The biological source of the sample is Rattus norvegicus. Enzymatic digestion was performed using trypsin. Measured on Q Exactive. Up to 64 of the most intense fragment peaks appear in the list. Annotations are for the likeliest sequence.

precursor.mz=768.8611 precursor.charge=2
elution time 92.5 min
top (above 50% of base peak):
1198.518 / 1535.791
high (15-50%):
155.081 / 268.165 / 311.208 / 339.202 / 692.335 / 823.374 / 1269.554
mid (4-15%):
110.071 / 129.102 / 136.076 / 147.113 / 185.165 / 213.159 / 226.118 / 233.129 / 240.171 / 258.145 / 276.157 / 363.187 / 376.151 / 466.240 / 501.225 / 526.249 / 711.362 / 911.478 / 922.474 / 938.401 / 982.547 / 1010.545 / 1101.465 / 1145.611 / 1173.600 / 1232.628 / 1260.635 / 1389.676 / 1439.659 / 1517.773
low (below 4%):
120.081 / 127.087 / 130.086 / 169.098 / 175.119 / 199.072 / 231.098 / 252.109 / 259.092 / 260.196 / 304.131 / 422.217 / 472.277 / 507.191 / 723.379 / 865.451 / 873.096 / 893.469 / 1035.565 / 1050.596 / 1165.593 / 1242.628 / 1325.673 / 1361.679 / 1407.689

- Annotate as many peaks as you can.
  1198.518 y9 | 268.165 b3 | 155.081 b2 | 823.374 y6 | 339.202 b4 | 1269.554 y10 | 692.335 y5 | 311.208 a4 | 136.076 Y immonium | 938.401 y7 | 240.171 a3 | 1101.465 y8 | 1439.659 y12 | 376.151 internal PYD | 466.240 y3 | 175.119 y1 | 169.098 internal AP | 507.191 internal PYDM | 127.087 a2

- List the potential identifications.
  PGLAPYDMPEYQR (firm, 99%)

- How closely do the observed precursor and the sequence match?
  The mass error is -0.1 ppm, as the calculated m/z is 768.8612.

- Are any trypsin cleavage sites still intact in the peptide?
  None present.

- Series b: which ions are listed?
  b2, b3 and b4.